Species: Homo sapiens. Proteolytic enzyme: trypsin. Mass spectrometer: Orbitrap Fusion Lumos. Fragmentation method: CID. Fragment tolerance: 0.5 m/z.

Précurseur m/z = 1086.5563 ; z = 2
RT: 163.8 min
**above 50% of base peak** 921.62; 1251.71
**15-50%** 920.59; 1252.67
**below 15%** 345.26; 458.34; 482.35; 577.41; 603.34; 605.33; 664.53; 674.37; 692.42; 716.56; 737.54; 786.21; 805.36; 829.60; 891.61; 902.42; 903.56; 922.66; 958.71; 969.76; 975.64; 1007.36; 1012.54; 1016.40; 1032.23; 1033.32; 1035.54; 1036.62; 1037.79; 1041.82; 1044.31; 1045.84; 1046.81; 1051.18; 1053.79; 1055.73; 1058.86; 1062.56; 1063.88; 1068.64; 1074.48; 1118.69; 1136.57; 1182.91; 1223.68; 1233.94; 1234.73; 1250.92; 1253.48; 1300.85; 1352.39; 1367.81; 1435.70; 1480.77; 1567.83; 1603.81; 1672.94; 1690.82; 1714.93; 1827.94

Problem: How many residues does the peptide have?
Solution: 18 residues.

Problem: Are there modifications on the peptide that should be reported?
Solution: Yes, as follows: a TMT 6/10/11-plex tag on the N-terminus.

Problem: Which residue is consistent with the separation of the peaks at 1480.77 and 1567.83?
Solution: It works out to 87.06, which fits serine (S) (residue mass 87.03).

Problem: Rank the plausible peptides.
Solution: (tmt)-DLFSLDSEDPSPASPPLR
Estimated confidence: 0.99

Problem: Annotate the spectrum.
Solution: 345.26 -> b1, 458.34 -> b2, 482.35 -> y4, 577.41 -> a3, 605.33 -> b3, 674.37 -> b4-H2O, 692.42 -> b4, 737.54 -> y7, 920.59 -> b6, 921.62 -> y9, 922.66 -> y9 isotope, 1036.62 -> y10, 1037.79 -> y10 isotope, 1118.69 -> b8-H2O, 1136.57 -> b8, 1251.71 -> b9, 1252.67 -> y12, 1253.48 -> y12 isotope, 1367.81 -> y13, 1435.70 -> b11, 1480.77 -> y14, 1567.83 -> y15, 1603.81 -> b13, 1672.94 -> b14-H2O, 1690.82 -> b14, 1714.93 -> y16, 1827.94 -> y17

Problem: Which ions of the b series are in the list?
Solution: b1, b2, b3, b4, b6, b8, b9, b11, b13 and b14.

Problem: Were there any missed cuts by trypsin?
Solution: It has none.